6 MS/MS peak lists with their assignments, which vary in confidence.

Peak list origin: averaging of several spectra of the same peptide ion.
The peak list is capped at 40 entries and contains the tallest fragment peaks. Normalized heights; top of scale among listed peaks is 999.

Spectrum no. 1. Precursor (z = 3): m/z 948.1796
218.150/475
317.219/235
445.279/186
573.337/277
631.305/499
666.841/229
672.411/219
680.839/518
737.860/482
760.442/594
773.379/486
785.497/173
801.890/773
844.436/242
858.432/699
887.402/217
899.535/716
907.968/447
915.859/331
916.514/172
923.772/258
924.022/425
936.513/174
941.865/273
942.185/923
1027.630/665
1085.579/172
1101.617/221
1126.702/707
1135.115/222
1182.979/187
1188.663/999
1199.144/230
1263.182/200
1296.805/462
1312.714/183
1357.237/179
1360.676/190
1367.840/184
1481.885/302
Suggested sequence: KPGMDRSDLFNVNAGIVKN[+0.9840]LVQQVAK (80%) / KPGMDRSDLFNVN[+0.9840]AGIVKNLVQQVAK (15%)
Positional isomers that this scan does not fully resolve.
Fragment matches (first sequence):
y2+ +AK	218.150
y3+ +V	317.219
y4+ +Q	445.279
y5+ +Q	573.337
y6+ +V	672.411
y7+ +L	785.497
b8+	887.402
b11++ +LFN	631.305
b12+ +V	1360.676
b12++	680.839
b13++ +N	737.860
b14++ +A	773.379
b15++ +G	801.890
b16++ +I	858.432
b17++ +V	907.968
precursor-H2O+++	942.185

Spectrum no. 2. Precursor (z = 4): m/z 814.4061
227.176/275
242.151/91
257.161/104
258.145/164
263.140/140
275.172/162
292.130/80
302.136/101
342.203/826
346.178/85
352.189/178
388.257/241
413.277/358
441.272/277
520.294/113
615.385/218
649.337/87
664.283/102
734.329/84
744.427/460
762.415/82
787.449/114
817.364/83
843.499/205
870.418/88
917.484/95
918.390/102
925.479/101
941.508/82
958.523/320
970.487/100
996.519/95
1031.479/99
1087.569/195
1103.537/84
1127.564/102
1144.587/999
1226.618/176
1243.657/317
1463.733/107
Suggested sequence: LLDVPFTMADATTLTEAGYVGEDVEN[+0.9840]IIQK (60%)
Fragment matches:
y2+ +QK	275.172
y3+ +I	388.257
b2+ +LL	227.176
b3+ +D	342.203
b4+ +V	441.272
b8+	917.484
y2-H2O+	257.161
y2-NH3+	258.145
y10-H2O+	1127.564
a4+	413.277
internal AGY	292.130
internal TEA	302.136
internal PFT	346.178

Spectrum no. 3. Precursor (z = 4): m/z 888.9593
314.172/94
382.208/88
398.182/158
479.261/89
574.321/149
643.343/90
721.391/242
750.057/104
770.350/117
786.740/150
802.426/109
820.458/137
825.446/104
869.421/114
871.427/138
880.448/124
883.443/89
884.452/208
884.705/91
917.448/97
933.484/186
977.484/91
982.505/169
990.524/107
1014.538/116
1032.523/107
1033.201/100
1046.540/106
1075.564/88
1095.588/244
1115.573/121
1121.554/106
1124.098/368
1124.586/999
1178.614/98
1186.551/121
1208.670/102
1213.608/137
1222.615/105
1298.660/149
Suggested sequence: LGVSTHDDMEIDVALAARPSYIALGHVFPTQTK (90%)
Fragment matches:
y5+	574.321
y6+ +F	721.391
y7+ +V	820.458
y8++ +H	479.261
y9+ +G	1014.538
y28+++	1032.523
b21++	1121.554
b23++ +IA	1213.608
b25++ +LG	1298.660
precursor-H2O++++	884.452
precursor-NH3++++	884.705

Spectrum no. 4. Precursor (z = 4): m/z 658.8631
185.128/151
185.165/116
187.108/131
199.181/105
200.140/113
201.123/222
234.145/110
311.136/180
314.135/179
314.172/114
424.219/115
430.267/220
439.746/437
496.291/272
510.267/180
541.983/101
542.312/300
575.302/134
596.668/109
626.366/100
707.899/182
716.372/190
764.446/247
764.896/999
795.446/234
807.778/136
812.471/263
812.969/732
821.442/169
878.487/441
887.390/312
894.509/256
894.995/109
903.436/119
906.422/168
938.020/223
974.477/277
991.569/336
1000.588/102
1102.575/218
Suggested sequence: KGHIAGSINLLPSEIKAN[+0.9840]NVGELEK (60%) / KGHIAGSINLLPSEIKANN[+0.9840]VGELEK (30%)
Positional isomers that this scan does not fully resolve.
Fragment matches (first sequence):
y5+	575.302
y8+ +N[+0.9840]NV	903.436
y9+ +A	974.477
y10+ +K	1102.575
y13++ +SEI	716.372
y14++ +P	764.896
y14+++	510.267
y15++ +L	821.442
b8+	764.446
b9+ +N	878.487
b9++	439.746
b10+ +L	991.569
b10++	496.291
internal IA	185.128
internal KA	200.140
internal SI	201.123
internal PSE	314.135

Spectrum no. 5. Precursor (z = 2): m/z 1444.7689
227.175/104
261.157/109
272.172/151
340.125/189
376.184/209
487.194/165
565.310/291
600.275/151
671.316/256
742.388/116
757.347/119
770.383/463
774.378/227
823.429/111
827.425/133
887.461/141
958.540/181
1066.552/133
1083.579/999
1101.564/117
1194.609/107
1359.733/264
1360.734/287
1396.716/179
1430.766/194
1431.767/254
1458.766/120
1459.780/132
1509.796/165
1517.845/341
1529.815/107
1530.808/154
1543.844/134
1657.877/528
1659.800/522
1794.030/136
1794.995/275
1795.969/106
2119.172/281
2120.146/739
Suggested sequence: LFHSDAVPIDHLIAPEQLVIDNIYR (90%)
Fragment matches:
y4+	565.310
y11+	1359.733
y12+ +A	1430.766
y13+ +I	1543.844
y15+ +HL	1794.030
y18+ +PID	2119.172
b2+ +LF	261.157
b5+ +HSD	600.275
b6+ +A	671.316
b7+ +V	770.383
b13+	1458.766
b14+ +A	1529.815
a7+	742.388
internal HSD	340.125
internal FHSD	487.194
y11+ isotope	1360.734
y12+ isotope	1431.767
b13+ isotope	1459.780
b14+ isotope	1530.808

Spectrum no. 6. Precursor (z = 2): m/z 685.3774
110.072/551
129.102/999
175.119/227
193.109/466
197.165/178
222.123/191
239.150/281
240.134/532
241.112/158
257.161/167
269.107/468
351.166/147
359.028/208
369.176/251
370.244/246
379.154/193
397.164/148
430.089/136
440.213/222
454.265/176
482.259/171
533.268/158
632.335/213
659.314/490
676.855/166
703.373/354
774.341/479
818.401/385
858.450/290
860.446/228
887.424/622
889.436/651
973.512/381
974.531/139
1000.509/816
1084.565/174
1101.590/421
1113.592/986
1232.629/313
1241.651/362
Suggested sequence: KQILLDTYYGR (99%)
Fragment matches:
y1+ +R	175.119
y5+	659.314
y6+ +D	774.341
y7+ +L	887.424
y8+ +L	1000.509
y9+ +I	1113.592
y10+ +Q	1241.651
b2+ +KQ	257.161
b3+ +I	370.244
b2-H2O+	239.150
b2-NH3+	240.134

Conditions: The sample was prepared from Escherichia coli. Fragmentation by HCD.